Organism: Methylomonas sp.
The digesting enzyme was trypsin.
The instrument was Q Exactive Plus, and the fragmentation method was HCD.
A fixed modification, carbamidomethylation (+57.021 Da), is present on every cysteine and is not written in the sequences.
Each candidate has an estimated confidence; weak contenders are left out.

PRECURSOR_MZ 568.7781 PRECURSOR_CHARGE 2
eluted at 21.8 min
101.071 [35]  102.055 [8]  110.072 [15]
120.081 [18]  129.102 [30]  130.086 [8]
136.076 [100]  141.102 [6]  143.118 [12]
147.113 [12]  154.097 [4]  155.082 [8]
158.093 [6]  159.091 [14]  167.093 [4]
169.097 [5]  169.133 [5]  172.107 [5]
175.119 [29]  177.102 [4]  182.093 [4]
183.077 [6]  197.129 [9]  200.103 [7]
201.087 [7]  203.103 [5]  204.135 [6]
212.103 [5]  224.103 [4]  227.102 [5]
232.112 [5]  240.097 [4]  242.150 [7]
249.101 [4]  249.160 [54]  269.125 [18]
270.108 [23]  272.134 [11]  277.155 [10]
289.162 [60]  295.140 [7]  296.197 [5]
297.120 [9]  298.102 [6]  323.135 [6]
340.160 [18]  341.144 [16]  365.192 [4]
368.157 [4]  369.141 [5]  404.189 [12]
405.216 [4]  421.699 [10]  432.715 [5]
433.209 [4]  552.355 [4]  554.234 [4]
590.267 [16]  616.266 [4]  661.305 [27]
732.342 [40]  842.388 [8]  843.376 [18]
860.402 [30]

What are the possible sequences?
YLQAAWDNR
Certainty: 0.99

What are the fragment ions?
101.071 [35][imm. Q]  102.055 [8][unassigned]  110.072 [15][unassigned]
120.081 [18][unassigned]  129.102 [30][unassigned]  130.086 [8][unassigned]
136.076 [100][imm. Y]  141.102 [6][unassigned]  143.118 [12][unassigned]
147.113 [12][unassigned]  154.097 [4][unassigned]  155.082 [8][unassigned]
158.093 [6][y1-NH3]  159.091 [14][imm. W]  167.093 [4][unassigned]
169.097 [5][unassigned]  169.133 [5][unassigned]  172.107 [5][internal QA-CO]
175.119 [29][y1]  177.102 [4][unassigned]  182.093 [4][unassigned]
183.077 [6][unassigned]  197.129 [9][unassigned]  200.103 [7][internal QA]
201.087 [7][unassigned]  203.103 [5][unassigned]  204.135 [6][unassigned]
212.103 [5][unassigned]  224.103 [4][unassigned]  227.102 [5][unassigned]
232.112 [5][unassigned]  240.097 [4][unassigned]  242.150 [7][internal LQ]
249.101 [4][unassigned]  249.160 [54][a2]  269.125 [18][unassigned]
270.108 [23][unassigned]  272.134 [11][y2-NH3]  277.155 [10][b2]
289.162 [60][y2]  295.140 [7][unassigned]  296.197 [5][unassigned]
297.120 [9][unassigned]  298.102 [6][unassigned]  323.135 [6][unassigned]
340.160 [18][unassigned]  341.144 [16][unassigned]  365.192 [4][unassigned]
368.157 [4][unassigned]  369.141 [5][unassigned]  404.189 [12][y3]
405.216 [4][b3]  421.699 [10][y7-H2O 2+]  432.715 [5][unassigned]
433.209 [4][unassigned]  552.355 [4][unassigned]  554.234 [4][unassigned]
590.267 [16][y4]  616.266 [4][unassigned]  661.305 [27][y5]
732.342 [40][y6]  842.388 [8][y7-H2O]  843.376 [18][y7-NH3]
860.402 [30][y7]